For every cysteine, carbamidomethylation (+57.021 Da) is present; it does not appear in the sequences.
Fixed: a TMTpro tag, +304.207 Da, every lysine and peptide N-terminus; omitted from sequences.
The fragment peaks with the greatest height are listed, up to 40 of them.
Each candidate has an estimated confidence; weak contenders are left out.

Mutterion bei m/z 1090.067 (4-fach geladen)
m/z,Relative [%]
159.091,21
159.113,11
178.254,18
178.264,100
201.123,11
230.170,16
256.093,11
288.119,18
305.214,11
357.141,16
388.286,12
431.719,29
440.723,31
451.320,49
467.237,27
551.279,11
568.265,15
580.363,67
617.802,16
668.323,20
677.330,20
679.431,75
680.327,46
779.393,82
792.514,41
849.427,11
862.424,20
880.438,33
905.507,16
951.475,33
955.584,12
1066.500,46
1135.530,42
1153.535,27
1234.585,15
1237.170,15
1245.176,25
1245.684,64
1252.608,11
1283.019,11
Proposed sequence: MDEVTADSVTLSWEPPKYDGGSSINNYIVEK 90%
Modified residues: only the fixed ones
Molecular formula: C175[13C]21H305N39[15N]6O63S
Share of listed intensity explained: 67%
Bond coverage: 14 of 30
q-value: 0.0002
Protein: Titin (Ttn, A2ASS6)
Measured neutral mass: 4356.239 Da
Residues whose order the peaks leave open: M1-D2, T10-E14, P15-N26
Fragment ions:
* 451.320 = y1
* 580.363 = y2
* 679.431 = y3
* 792.514 = y4
* 955.584 = y5
* 1245.176 = y17²⁺
* 551.279 = b2
* 680.327 = b3
* 779.393 = b4
* 880.438 = b5
* 951.475 = b6
* 1066.500 = b7
* 1153.535 = b8
* 1252.608 = b9
* 862.424 = b5-H2O
* 1135.530 = b8-H2O
* 1234.585 = b9-H2O
* 201.123 = int VT
* 288.119 = int TAD
* 905.507 = int PPKYD
* 159.091 = imm. W
* 305.214 = intact tag
* 1245.684 = y17²⁺+i

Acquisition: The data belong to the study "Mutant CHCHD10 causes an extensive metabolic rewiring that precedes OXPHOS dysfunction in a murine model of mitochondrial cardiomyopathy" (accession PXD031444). The analysed material came from Mus musculus. Experimental condition: material: heart. Digested with trypsin. The instrument in this experiment was Orbitrap Fusion Lumos; ions were fragmented by HCD.